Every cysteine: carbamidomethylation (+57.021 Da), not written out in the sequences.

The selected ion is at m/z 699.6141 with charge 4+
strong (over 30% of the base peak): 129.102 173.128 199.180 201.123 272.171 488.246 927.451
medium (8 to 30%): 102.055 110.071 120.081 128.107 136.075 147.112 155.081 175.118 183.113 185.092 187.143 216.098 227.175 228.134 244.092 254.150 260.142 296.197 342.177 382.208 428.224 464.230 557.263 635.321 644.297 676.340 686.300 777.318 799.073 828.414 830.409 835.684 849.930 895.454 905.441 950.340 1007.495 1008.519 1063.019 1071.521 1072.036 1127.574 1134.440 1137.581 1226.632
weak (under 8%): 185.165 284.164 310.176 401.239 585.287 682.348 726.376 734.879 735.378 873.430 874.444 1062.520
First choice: VTISPGVQSVEPTHHVTVPSVSEGSHK 99%
Modified residues: none | Molecular formula: C121H195N35O41 | Mass error: +0.8 ppm | Explained intensity: 47% | Precursor neutral mass: 2794.427 Da | Residues the ladder does not order: V1-T2, I3-S4, P5-V7, S9-E11, P12-H14, T17-V18, P19-V21, G24-H26
Peak labels:
mz,ion
102.06,imm E
110.07,imm H
129.10,y1-H2O+
147.11,y1+
173.13,a2+
183.11,b2-H2O+
201.12,b2+
254.15,int(PGV)
296.20,b3-H2O+
382.21,int(PGVQ)
401.24,b4+
428.22,y4+
464.23,y9++
557.26,y5+
644.30,y6+
682.35,y13++
799.07,y23+++
849.93,y16++
905.44,y17-H2O++
927.45,y9+
1007.50,y19++
1008.52,y10-H2O+
1062.52,y20-H2O++
1063.02,y20-NH3++
1071.52,y20++
1127.57,y11+
1226.63,y12+

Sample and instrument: The sample under study is from Homo sapiens. Tandem mass spectra were obtained by HCD.